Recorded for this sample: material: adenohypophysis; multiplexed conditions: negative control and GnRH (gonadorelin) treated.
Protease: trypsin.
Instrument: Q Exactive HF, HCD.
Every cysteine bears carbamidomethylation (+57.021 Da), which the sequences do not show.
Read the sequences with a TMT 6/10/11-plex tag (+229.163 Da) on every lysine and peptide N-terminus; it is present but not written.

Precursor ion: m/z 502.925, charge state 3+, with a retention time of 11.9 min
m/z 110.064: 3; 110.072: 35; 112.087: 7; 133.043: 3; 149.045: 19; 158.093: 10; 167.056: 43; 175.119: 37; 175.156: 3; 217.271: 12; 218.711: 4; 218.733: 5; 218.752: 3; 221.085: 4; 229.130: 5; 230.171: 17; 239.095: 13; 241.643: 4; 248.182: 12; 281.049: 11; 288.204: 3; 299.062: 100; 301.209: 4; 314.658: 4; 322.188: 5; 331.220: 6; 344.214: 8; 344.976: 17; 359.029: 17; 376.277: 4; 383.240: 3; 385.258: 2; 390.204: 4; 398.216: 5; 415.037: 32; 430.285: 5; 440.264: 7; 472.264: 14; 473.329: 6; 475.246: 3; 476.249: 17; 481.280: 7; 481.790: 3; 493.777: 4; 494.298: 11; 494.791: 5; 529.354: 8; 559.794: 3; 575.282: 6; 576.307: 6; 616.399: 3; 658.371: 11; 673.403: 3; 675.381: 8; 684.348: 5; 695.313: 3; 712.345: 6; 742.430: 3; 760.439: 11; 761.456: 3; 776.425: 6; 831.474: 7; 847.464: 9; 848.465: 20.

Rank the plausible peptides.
{"CANHHCIPLR": "almost certain"}

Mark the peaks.
175.119 -> y1; 288.204 -> y2; 385.258 -> y3; 658.371 -> y5; 398.216 -> y6++; 390.204 -> b1; 575.282 -> b3; 712.345 -> b4; 158.093 -> y1-NH3; 695.313 -> b4-NH3; 684.348 -> a4; 110.072 -> imm. H; 112.087 -> imm. R-NH3; 133.043 -> imm. C(cam); 230.171 -> intact tag
Apparently also in the isolation window: TVVSGSAR, 2+, precursor 503.30. Ions: 430.285 -> b2; 529.354 -> b3; 675.381 -> y7; 760.439 -> b6; 831.474 -> b7